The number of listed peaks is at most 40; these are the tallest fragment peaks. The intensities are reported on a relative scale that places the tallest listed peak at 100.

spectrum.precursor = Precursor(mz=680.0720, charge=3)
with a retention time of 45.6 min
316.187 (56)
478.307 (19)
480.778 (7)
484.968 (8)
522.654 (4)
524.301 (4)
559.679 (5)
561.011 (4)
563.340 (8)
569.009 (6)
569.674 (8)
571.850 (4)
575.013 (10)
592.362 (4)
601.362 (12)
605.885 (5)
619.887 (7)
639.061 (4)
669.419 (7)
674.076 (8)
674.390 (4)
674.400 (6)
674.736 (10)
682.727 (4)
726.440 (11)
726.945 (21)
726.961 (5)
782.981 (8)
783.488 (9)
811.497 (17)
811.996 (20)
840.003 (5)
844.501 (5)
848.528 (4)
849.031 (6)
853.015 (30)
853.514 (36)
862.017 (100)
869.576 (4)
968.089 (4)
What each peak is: 316.187 [y3 +PLS]; 478.307 [b8++]; 619.887 [b11++ +PSV]; 669.419 [b12++ +V]; 726.440 [b13++ +N]; 782.981 [b14++ +L]; 811.497 [b15++ +G]; 862.017 [b16++ +T]; 853.015 [b16-H2O++]; 674.076 [prec-H2O+++]; 674.400 [prec-NH3+++]; 674.736 [prec-NH3+++ isotope]; 783.488 [b14++ isotope]; 811.996 [b15++ isotope]; 853.514 [b16-H2O++ isotope]
Matches:
* KPRLLLFSPSVVNLGTPLS - very likely, 90%
Modified residues: none | Theoretical neutral mass: 2037.1986 Da | Mass error: -2.2 ppm | Matched intensity: 69% | Backbone bonds with an ion: 7 of 18 | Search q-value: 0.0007 | Precursor neutral mass: 2037.194 Da | Residues whose order the peaks leave open: K1-S8, P9-V11, P17-S19

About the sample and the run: Species of origin: Mus musculus. Recorded for this sample: material: plasma; extract: endogenous peptide extract. The peptides were not produced by a protease digestion step. Instrument: timsTOF HT.